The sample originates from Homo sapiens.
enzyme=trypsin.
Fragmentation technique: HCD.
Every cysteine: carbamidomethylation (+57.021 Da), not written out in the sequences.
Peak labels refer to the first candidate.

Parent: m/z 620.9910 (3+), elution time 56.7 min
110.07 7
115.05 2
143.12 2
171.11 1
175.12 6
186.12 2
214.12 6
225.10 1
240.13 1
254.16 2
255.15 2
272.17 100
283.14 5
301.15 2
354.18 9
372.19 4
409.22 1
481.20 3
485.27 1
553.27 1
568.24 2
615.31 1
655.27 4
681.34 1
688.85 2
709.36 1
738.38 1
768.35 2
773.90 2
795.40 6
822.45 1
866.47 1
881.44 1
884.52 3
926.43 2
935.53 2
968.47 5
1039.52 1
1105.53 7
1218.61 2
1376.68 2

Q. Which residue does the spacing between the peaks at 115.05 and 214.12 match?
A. Between the peaks lies a gap of 99.07, matching valine (V), for which the residue mass is 99.07.

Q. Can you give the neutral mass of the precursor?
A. 1859.951 Da, found by subtracting 1.00728 from the m/z and multiplying the difference by 3.

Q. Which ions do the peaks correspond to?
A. 175.12 = y1+ +R, 272.17 = y2+ +P, 615.31 = y5+ +DLD, 926.43 = y8+ +SSH, 1039.52 = y9+ +L, 1376.68 = y12+ +HSL, 688.85 = y12++, 115.05 = b1+ +(+43.01)-A, 214.12 = b2+ +V, 301.15 = b3+ +S, 372.19 = b4+ +A, 485.27 = b5+ +I, 709.36 = b7+ +HS, 822.45 = b8+ +L, 935.53 = b9+ +L, 681.34 = b13++, 795.40 = b15++ +LD, 254.16 = y2-H2O+, 255.15 = y2-NH3+, 283.14 = b3-H2O+, 354.18 = b4-H2O+, 186.12 = a2+, 225.10 = int(HS), 409.22 = int(SAIH), 481.20 = int(HDLD), 110.07 = imm(H)

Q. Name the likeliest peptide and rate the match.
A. (+43.01)-AVSAIHSLLSSHDLDPR (99%)

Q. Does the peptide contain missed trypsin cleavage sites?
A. There are none.